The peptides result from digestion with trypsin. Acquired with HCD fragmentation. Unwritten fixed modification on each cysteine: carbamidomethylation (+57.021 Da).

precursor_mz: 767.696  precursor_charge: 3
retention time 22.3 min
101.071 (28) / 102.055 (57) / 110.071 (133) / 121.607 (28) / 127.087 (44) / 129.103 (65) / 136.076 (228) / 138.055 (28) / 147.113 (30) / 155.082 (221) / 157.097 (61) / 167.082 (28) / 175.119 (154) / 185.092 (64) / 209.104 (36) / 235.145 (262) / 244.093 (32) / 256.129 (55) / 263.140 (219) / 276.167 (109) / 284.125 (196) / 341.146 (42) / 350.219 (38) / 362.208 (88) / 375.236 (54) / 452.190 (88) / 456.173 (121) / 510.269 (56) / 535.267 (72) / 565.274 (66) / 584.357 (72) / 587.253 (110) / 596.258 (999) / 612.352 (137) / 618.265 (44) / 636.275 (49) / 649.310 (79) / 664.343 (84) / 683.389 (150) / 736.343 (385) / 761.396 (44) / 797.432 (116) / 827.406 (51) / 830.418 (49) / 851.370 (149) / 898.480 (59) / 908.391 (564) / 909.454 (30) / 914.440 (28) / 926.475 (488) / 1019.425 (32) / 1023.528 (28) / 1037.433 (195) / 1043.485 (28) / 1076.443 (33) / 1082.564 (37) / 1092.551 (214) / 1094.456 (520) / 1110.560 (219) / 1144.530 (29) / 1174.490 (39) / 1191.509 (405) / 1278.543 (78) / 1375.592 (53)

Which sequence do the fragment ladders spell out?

The precursor has m/z 767.696 and charge 3+, which gives a neutral mass of 2300.066 Da.

For the y series, read from the C-terminus and start from water plus a proton (19.018):
y1 175.119: +156.101 = R
y2 276.167: +101.048 = T
y3 375.236: +99.069 = V
y4 535.267: +160.031 = C(+57.02)
y5 649.310: +114.043 = N
y6 736.343: +87.033 = S
y7 851.370: +115.027 = D
y8 908.391: +57.021 = G
y9 1037.433: +129.042 = E
y10 1094.456: +57.023 = G
y11 1191.509: +97.053 = P
y12 1278.543: +87.034 = S
y13 1375.592: +97.049 = P
Spacing between the final y ion and MH+: 925.48 = a gap, not read here

Starting from a proton (1.007), the b series reads from the N-terminus:
b2 263.140: +262.133 = a gap, perhaps V + Y
b3 362.208: +99.068 = V
b5 612.352: +250.144 = a gap, perhaps H + L/I
b6 683.389: +71.037 = A
b7 797.432: +114.043 = N
b8 926.475: +129.043 = E
b9 1023.528: +97.053 = P
b10 1110.560: +87.032 = S

Combined: (262.133 Da)V(250.144 Da)ANEPSPGEGDSNCVTR. These steps give only the mass of each gap.

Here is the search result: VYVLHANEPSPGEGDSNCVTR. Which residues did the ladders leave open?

262.133: VY, 262.132 by calculation
250.144: LH, 250.143 by calculation
Calculated mass 2300.049 Da; observed 2300.066 Da.

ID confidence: fairly confident
Assigned peaks: [(102.055, "immonium E"), (110.071, "immonium H"), (127.087, "int. PG-28"), (136.076, "immonium Y"), (155.082, "int. PG"), (157.097, "int. PS-28"), (167.082, "int. PS-18"), (175.119, "y1"), (185.092, "int. PS"), (209.104, "int. HA"), (235.145, "a2"), (244.093, "int. NE"), (263.140, "b2"), (276.167, "y2"), (284.125, "int. PGE"), (341.146, "int. NEP"), (350.219, "int. VLH"), (362.208, "b3"), (375.236, "y3"), (452.190, "int. HANE"), (456.173, "int. PGEGD"), (535.267, "y4"), (584.357, "a5"), (587.253, "y11-18^2"), (596.258, "y11^2"), (612.352, "b5"), (649.310, "y5"), (683.389, "b6"), (736.343, "y6"), (797.432, "b7"), (851.370, "y7"), (898.480, "a8"), (908.391, "y8"), (909.454, "b8-17"), (926.475, "b8"), (1019.425, "y9-18"), (1023.528, "b9"), (1037.433, "y9"), (1076.443, "y10-18"), (1082.564, "a10"), (1092.551, "b10-18"), (1094.456, "y10"), (1110.560, "b10"), (1174.490, "y11-17"), (1191.509, "y11"), (1278.543, "y12"), (1375.592, "y13")]